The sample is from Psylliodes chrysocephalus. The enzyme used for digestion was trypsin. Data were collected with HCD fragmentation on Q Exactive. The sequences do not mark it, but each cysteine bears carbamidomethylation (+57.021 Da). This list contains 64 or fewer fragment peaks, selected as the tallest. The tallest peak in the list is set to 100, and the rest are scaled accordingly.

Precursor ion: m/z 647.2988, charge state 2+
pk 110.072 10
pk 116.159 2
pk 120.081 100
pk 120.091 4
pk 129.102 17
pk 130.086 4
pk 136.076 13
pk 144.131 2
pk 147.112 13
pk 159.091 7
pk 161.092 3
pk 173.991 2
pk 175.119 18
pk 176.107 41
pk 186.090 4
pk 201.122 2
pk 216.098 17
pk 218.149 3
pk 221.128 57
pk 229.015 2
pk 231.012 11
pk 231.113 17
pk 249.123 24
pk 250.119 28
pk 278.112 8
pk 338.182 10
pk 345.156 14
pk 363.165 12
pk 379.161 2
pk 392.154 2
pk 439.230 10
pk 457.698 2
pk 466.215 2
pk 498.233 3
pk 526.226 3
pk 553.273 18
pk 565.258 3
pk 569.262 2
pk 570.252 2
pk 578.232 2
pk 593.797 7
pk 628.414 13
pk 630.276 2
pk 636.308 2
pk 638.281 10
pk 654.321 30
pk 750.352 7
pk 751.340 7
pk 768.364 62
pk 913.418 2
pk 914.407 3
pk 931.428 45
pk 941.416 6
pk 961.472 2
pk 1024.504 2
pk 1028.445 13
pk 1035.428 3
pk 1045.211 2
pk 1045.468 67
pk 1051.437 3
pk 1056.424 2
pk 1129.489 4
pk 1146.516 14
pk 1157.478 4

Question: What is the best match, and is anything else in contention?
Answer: FTNYNTNTYR (confidence 99%)

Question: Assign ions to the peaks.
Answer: {"120.081": "immonium F", "136.076": "immonium Y", "175.119": "y1", "216.098": "internal-TN", "221.128": "a2", "231.113": "b2-H2O", "249.123": "b2", "250.119": "internal-NY-CO", "278.112": "internal-NY", "338.182": "y2", "345.156": "b3-H2O", "363.165": "b3", "379.161": "internal-TNY", "392.154": "internal-NYN", "439.230": "y3", "466.215": "y7++", "498.233": "a4", "526.226": "b4", "553.273": "y4", "636.308": "y5-H2O", "654.321": "y5", "750.352": "y6-H2O", "751.340": "y6-NH3", "768.364": "y6", "913.418": "y7-H2O", "914.407": "y7-NH3", "931.428": "y7", "1028.445": "y8-NH3", "1045.468": "y8", "1129.489": "y9-NH3", "1146.516": "y9"}

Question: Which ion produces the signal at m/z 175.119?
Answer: The peak at m/z 175.119 is the ion y1, which here means the last residue (R), charge 1+.

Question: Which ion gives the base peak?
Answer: m/z 120.081, ion immonium F, the immonium ion of phenylalanine.

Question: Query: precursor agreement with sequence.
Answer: The calculated m/z is 647.2966, so the error is +3.5 ppm.